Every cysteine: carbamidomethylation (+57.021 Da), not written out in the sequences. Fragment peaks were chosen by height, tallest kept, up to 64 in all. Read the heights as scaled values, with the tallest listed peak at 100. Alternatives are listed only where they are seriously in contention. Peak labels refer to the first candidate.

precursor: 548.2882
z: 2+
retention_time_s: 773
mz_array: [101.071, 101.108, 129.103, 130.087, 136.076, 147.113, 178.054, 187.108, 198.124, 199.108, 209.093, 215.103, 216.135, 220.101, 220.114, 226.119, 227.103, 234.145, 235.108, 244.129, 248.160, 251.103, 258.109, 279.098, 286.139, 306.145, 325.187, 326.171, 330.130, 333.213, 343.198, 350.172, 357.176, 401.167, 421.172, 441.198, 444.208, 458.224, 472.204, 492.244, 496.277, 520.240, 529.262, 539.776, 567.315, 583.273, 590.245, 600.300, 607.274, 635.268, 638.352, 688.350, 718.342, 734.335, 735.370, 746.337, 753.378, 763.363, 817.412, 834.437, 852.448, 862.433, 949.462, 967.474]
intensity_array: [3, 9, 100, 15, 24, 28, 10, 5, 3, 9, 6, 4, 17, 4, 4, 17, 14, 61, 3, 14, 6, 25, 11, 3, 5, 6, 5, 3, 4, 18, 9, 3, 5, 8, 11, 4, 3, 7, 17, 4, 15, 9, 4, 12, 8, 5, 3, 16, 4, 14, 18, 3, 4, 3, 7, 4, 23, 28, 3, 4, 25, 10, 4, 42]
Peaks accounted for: 101.11 a1, 129.10 y1-H2O, 130.09 y1-NH3, 136.08 imm(Y), 147.11 y1, 187.11 internal-VS, 215.10 internal-DV, 216.14 a2, 226.12 b2-H2O, 227.10 b2-NH3, 234.15 y2, 235.11 internal-AY, 244.13 b2, 258.11 internal-DAA, 286.14 internal-VDA, 306.15 internal-AAY, 325.19 b3-H2O, 326.17 b3-NH3, 330.13 internal-DVD, 333.21 y3, 343.20 b3, 350.17 internal-YVS, 357.18 internal-VDAA, 401.17 internal-DVDA, 421.17 internal-DAAY, 441.20 b4-NH3, 458.22 b4, 496.28 y4, 529.26 b5, 539.78 precursor-NH3++, 567.32 y5, 583.27 b6-NH3, 600.30 b6, 638.35 y6, 735.37 y7-H2O, 746.34 b7-NH3, 753.38 y7, 763.36 b7, 834.44 y8-H2O, 852.45 y8, 862.43 b8, 949.46 b9, 967.47 y9
Candidate peptides:
- KDVDAAYVSK (0.99)
Elemental formula: C48H78N12O17
Error: +1.0 ppm
Intensity explained: 82%
Bonds covered: 9 of 9
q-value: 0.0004
From protein: Keratin, type II cytoskeletal 1b (KRT77, Q7Z794)
Organism: Homo sapiens
Precursor neutral mass: 1094.562 Da
Residues whose order the peaks leave open: none

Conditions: Species of origin: Homo sapiens. Recorded for this sample: material: skin epidermis. Protein digestion was performed with trypsin. Acquisition details: instrument Q Exactive, fragmentation HCD.